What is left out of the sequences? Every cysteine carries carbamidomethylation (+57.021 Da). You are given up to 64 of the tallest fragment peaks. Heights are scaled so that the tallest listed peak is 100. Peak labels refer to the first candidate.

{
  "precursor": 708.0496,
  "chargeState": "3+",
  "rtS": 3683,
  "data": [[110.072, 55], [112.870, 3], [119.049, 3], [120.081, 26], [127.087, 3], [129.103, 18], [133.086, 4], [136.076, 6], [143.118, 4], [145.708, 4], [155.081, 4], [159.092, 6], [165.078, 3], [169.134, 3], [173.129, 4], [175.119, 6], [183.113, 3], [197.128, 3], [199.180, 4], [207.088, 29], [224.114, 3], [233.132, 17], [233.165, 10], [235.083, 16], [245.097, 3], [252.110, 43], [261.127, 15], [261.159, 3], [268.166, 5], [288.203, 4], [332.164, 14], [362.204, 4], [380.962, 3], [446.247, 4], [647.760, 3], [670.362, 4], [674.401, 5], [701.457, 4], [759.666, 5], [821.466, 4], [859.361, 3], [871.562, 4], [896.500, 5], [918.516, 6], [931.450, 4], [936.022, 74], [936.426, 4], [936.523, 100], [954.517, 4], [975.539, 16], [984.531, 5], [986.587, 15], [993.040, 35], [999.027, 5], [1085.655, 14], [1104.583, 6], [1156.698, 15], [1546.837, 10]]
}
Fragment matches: y1 +R = 175.119 | y2 +L = 288.203 | y5 +SLW = 674.401 | y6 +F = 821.466 | y7 +P = 918.516 | y8 +G = 975.539 | y9 +E = 1104.583 | y13 = 1546.837 | y16 2+ +PAR = 936.022 | y17 2+ +N = 993.040 | b2 +HN = 252.110 | y17-NH3 2+ = 984.531 | b2-NH3 = 235.083 | a2 = 224.114 | int(GP-CO) = 127.087 | int(GP) = 155.081 | int(PV-CO) = 169.134 | int(PV) = 197.128 | imm. H = 110.072 | imm. F = 120.081 | imm. W = 159.092 | y16 2+ 13C = 936.523
Candidates: {"HNPARPVFVEGPFSLWLR": "confident"}
Chemical formula: C101H148N28O23
Matched intensity: 63%
Bonds covered: 10 of 17
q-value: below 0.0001
Organism: Homo sapiens
Measured neutral mass: 2121.127 Da

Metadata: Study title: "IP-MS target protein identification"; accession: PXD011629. Recorded for this sample: material: SDS-PAGE gel band of immunoprecipitate; treatment: immunoprecipitation with monoclonal antibody; extract: antibody pull-down, in-gel digest. Enzymatic digestion was performed using trypsin. The peptide ions were fragmented by HCD.